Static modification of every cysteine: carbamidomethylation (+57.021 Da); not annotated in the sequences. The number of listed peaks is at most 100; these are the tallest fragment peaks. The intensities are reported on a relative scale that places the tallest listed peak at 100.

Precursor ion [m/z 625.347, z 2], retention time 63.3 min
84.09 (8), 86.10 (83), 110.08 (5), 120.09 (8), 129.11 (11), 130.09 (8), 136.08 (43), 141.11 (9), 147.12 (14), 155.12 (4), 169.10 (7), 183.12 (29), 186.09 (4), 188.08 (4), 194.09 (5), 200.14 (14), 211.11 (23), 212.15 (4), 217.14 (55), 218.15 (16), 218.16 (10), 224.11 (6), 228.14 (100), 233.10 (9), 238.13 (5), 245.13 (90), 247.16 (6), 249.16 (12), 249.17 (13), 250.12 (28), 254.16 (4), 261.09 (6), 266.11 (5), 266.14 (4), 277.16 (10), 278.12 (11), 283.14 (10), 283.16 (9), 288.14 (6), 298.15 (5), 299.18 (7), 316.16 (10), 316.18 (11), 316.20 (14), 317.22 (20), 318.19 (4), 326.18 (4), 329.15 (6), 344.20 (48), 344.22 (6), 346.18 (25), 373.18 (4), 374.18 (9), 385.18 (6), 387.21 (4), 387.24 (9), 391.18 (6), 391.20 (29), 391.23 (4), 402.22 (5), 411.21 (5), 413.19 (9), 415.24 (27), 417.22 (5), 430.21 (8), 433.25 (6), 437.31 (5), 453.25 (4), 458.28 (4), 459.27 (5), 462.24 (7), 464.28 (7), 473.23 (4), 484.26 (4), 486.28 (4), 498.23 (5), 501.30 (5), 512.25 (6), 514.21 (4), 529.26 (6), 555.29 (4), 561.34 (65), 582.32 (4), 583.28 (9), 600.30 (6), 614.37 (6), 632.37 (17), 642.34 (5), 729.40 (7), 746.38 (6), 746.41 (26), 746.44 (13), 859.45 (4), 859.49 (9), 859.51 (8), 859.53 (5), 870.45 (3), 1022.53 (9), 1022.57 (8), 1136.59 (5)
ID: INYINAPFVAK
Chance of being right: 99%
Also possible: none close
Modified residues: none; Molecular formula: C60H92N14O15; Theoretical neutral mass: 1248.6867 Da; Cleavages seen: 10 of 10; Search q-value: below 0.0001
Peak identities:
| m/z | ion |
|---|---|
| 228.14 | b2 |
| 561.34 | y5 |
| 344.20 | internal-PFV |
| 391.20 | b3 |
| 415.24 | internal-APFV |
| 746.41 | y7 |
| 211.11 | b2-NH3 |
| 317.22 | y3 |
| 632.37 | y6 |
| 218.15 | y2 |
| 200.14 | a2 |
| 147.12 | y1 |
| 283.14 | internal-NAP |
| 316.16 | internal-APF |
| 374.18 | b3-NH3 |
| 430.21 | internal-NAPF |
| 859.51 | y8 |
| 1022.57 | y9 |
| 462.24 | internal-YINA |
| 729.40 | y7-NH3 |
| 464.28 | y4 |
| 600.30 | b5-H2O |
| 1136.59 | y10 |
| 486.28 | b4-H2O |
| 318.19 | internal-FVA |
| 373.18 | b3-H2O |

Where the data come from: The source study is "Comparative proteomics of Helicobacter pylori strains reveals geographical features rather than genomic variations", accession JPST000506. Sample conditions: organism: Helicobacter pylori. The protease used was trypsin.